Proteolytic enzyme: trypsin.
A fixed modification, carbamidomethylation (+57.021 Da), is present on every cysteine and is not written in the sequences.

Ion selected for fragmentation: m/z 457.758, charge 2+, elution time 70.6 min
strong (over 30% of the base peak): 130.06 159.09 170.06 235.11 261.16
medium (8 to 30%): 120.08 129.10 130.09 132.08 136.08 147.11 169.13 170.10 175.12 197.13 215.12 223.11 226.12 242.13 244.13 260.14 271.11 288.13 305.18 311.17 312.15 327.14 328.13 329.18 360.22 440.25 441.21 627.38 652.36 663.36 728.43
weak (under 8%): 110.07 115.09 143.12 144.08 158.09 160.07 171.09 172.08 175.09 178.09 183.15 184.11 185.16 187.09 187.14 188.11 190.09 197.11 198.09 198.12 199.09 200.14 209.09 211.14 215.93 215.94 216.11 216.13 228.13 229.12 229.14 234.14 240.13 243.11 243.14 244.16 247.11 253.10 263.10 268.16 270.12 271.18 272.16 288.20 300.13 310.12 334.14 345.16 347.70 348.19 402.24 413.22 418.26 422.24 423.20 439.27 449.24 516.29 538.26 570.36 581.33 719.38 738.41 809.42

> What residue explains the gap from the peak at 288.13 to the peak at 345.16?
A gap of 57.03 fits glycine (G), residue mass 57.02.

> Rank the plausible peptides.
WTGIPVNK (confidence 0.99)

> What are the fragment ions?
mz,ion
159.09,W immonium
261.16,y2
129.10,y1-H2O
728.43,y7
627.38,y6
311.17,internal-PVN
147.11,y1
244.13,y2-NH3
130.09,y1-NH3
327.14,b3-H2O
260.14,a2
360.22,y3
440.25,y4-NH3
288.13,b2
439.27,y4-H2O
243.14,y2-H2O
570.36,y5
345.16,b3
229.14,y4^2
449.24,prec-NH3^2
268.16,internal-GIP
270.12,b2-H2O
272.16,internal-TGI

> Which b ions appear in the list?
b2 and b3.

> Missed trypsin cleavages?
Zero.

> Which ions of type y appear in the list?
y1, y2, y3, y4, y5, y6 and y7.